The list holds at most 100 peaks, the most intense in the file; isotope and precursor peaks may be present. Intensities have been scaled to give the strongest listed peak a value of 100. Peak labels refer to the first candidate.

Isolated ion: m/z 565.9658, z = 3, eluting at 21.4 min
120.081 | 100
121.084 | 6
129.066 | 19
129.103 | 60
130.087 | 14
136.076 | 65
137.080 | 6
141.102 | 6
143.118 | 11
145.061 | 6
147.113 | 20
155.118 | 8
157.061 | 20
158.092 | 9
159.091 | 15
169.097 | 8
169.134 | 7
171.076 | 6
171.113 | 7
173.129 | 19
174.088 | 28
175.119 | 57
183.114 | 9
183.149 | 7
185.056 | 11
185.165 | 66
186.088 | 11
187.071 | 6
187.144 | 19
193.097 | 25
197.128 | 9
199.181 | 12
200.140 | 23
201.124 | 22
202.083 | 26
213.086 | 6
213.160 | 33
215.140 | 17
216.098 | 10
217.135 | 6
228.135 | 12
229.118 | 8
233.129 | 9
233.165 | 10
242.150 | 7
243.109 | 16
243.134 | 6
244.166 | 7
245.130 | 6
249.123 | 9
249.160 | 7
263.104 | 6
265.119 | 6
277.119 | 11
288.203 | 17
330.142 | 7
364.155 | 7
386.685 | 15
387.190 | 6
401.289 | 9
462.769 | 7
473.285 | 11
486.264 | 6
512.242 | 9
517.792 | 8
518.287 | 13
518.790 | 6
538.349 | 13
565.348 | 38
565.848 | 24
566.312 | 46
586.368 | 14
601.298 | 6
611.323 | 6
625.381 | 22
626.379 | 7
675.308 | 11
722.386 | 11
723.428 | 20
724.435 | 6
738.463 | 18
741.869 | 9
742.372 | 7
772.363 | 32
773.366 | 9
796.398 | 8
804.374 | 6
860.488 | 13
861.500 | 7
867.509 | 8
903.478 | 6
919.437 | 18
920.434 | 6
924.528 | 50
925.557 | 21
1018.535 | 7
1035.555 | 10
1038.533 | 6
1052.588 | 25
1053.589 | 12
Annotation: y(1) +R 175.119, y(2) +I 288.203, y(3) +I 401.289, y(4) +H 538.349, y(5) +S 625.381, y(6) +L 738.463, y(7) +E 867.509, y(8) +G 924.528, y(8)++ 462.769, y(9) +Q 1052.588, b(2) +NS 202.083, b(8) 772.363, y(1)-NH3 158.092, y(9)-NH3 1035.555, y(9)-H2O++ 517.792, y(9)-NH3++ 518.287, b(2)-NH3 185.056, a(2) 174.088, int(SGA) 216.098, int(GAN) 243.109, int(SGAN) 330.142, int(GELS) 387.190, y(9)-NH3++ isotope 518.790, y(5) isotope 626.379, b(8) isotope 773.366, y(9) isotope 1053.589
Possible identities: {"NSSGANLQGELSHIIR": 0.99}
Mods: none; Error: +3.3 ppm; Share of listed intensity explained: 28%; Backbone bonds with an ion: 10 of 15; Residues whose order the peaks leave open: N1-S2, S3-L7

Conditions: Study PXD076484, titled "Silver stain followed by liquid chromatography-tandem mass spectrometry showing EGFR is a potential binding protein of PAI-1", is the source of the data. The sample analysed here came from Homo sapiens. Conditions of this sample: strain: Panc-1; material: pancreatic ductal adenocarcinoma cells; treatment: pull-down with bait Flag-PAI-1; extract: anti-Flag immunoprecipitate. Peptides were generated by digestion with trypsin. MS2 spectra: HCD, acquired on Q Exactive Plus.